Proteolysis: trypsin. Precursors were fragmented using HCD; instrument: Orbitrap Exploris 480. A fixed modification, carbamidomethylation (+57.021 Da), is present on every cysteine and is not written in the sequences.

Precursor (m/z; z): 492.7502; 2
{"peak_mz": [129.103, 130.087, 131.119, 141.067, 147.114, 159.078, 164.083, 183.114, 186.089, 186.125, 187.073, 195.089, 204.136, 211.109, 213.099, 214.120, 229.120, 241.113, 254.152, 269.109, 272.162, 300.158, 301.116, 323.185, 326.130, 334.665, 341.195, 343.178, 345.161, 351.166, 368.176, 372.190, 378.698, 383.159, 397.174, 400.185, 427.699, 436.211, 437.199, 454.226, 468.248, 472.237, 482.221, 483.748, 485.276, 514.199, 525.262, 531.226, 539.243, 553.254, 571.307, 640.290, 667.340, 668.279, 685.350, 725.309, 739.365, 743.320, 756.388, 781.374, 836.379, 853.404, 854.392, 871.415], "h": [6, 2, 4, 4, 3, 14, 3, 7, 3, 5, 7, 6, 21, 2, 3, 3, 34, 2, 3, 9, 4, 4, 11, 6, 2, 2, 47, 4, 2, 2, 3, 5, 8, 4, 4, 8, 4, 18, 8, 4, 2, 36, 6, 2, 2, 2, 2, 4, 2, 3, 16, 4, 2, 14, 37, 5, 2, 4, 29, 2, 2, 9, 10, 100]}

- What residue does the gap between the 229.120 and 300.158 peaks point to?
  The residue mass of alanine (A) is 71.037, which matches the gap of 71.038.

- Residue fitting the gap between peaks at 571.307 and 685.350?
  The peaks are 114.043 apart, matching asparagine (N) with residue mass 114.043.

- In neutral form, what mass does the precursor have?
  983.486 Da, calculated as (m/z − 1.00728) × 2.

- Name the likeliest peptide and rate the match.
  LN(deam)ANVMHGK - 0.99

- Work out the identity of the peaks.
  129.103 y1-18, 130.087 y1-17, 147.114 y1, 159.078 internal N(deam)A-28, 186.089 internal AN, 186.125 y2-18, 187.073 internal N(deam)A, 195.089 internal HG, 204.136 y2, 211.109 b2-18, 214.120 internal NV, 229.120 b2, 241.113 internal MH-28, 269.109 internal MH, 272.162 a3, 300.158 b3, 301.116 internal N(deam)AN, 323.185 y3-18, 326.130 internal MHG, 334.665 y6-17^2+, 341.195 y3, 343.178 y6^2+, 345.161 internal NVM, 368.176 internal VMH, 378.698 y7^2+, 397.174 b4-17, 400.185 internal N(deam)ANV, 427.699 y8-17^2+, 436.211 y8^2+, 454.226 y4-18, 472.237 y4, 482.221 internal NVMH, 483.748 parent-18^2+, 571.307 y5, 685.350 y6, 739.365 y7-17, 756.388 y7, 781.374 b7, 854.392 y8-17, 871.415 y8